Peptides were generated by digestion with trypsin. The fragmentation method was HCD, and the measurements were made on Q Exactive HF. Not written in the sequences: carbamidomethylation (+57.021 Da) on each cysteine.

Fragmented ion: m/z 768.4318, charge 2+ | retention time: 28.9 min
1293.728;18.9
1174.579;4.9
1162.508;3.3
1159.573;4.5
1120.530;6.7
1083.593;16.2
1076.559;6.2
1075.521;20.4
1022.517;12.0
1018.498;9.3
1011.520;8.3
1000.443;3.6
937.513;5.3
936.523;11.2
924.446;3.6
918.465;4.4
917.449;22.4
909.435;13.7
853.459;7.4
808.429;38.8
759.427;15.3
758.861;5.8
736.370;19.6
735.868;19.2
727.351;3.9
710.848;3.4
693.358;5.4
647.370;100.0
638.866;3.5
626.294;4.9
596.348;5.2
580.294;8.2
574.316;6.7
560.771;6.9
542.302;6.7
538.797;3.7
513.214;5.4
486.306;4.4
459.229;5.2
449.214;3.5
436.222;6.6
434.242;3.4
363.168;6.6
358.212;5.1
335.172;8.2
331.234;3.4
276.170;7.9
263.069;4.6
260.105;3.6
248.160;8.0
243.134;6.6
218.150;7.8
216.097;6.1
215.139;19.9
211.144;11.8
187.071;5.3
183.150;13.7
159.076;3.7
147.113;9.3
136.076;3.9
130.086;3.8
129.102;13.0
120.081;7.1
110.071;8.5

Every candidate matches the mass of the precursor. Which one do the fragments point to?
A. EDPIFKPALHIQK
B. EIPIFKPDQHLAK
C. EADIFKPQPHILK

Pick B, EIPIFKPDQHLAK. Match counts for b and y ions: 1 for A, 11 for B and 1 for C.

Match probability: 99%
Assigned peaks: y11++ = 647.37; y7 = 808.43; a2 = 215.14; y11 = 1293.73; y9 = 1083.59; parent-H2O++ = 759.43; internal IP-CO = 183.15; y1-H2O = 129.10; internal IP = 211.14; y8 = 936.52; y1 = 147.11; immonium H = 110.07; internal FK = 276.17; y2 = 218.15; immonium F = 120.08; y9++ = 542.30; b2 = 243.13; y6-H2O = 693.36; y5 = 596.35; internal PIF = 358.21; internal PIFK = 486.31; y1-NH3 = 130.09; y3 = 331.23